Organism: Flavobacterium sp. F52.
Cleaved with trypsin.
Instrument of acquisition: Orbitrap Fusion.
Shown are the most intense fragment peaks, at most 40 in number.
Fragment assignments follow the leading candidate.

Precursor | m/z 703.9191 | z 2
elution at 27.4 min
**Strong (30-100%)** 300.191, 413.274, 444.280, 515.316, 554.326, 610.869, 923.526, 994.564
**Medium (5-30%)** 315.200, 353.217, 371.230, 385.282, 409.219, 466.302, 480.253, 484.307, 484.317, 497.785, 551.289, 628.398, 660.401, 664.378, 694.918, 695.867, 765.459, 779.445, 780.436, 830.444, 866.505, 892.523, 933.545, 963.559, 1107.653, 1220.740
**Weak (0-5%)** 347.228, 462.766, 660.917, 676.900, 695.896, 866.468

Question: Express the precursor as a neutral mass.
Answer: 1405.824 Da, from (m/z − 1.00728) × 2.

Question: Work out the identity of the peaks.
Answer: 300.191 (b_3) | 347.228 (y_3) | 385.282 (a_4) | 409.219 (internal-GTHL) | 413.274 (b_4) | 444.280 (y_4) | 466.302 (b_5-H2O) | 484.317 (b_5) | 497.785 (y_10²⁺) | 515.316 (y_5) | 554.326 (y_11²⁺) | 610.869 (y_12²⁺) | 628.398 (y_6) | 660.401 (y_13²⁺) | 694.918 (prec-H2O²⁺) | 765.459 (y_7) | 779.445 (b_8) | 866.505 (y_8) | 892.523 (b_9) | 923.526 (y_9) | 963.559 (b_10) | 994.564 (y_10) | 1107.653 (y_11) | 1220.740 (y_12)

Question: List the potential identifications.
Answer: SVIIAGTHLAPSIK
Posterior probability: 99%